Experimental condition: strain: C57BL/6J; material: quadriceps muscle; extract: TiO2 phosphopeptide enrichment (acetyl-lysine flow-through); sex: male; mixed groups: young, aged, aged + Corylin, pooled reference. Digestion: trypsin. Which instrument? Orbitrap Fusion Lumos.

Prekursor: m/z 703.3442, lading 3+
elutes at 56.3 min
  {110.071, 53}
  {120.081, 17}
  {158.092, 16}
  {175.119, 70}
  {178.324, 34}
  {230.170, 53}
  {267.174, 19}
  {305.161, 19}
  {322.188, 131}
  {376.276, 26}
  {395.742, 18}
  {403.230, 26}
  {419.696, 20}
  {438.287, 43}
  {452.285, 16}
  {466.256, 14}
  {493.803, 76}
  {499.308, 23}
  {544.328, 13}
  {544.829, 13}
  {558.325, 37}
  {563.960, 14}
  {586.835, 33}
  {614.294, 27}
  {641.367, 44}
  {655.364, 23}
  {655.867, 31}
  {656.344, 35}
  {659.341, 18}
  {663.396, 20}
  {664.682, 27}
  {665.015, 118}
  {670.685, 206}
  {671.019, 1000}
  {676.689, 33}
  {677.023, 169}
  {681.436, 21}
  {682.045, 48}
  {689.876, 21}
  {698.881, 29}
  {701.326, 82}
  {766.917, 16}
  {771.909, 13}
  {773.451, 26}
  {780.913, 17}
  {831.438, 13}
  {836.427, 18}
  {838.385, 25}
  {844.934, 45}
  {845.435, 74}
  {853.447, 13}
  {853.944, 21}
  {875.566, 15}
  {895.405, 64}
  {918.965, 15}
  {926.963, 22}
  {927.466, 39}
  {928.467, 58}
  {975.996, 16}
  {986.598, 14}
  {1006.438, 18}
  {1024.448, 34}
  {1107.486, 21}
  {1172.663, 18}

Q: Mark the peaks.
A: 175.12 = y1 +R; 322.19 = y2 +F; 614.29 = y4 +YE; 701.33 = y5 +S; 838.39 = y6 +H; 419.70 = y6++; 895.41 = y7 +G; 1024.45 = y8 +E; 267.17 = b2++ +[TMT6plex]-FR; 395.74 = b5++ +VTG; 452.29 = b6++ +L; 158.09 = y1-NH3; 305.16 = y2-NH3; 1006.44 = y8-H2O; 1107.49 = y9-H3PO4; 773.45 = b5-NH3; 986.60 = b7-H3PO4; 493.80 = b7-H3PO4++; 558.33 = b8-H3PO4++; 1172.66 = b9-H3PO4; 586.84 = b9-H3PO4++; 655.36 = b10-H3PO4++; 698.88 = b11-H3PO4++; 844.93 = b13-H3PO4++; 670.69 = precursor-H3PO4+++; 110.07 = imm(H); 120.08 = imm(F); 230.17 = cleaved tag; 655.87 = b10-H3PO4++ isotope; 845.44 = b13-H3PO4++ isotope

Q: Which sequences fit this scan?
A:
- [TMT6plex]-FRVTGLT[Phospho]EGHSYEFR, 99%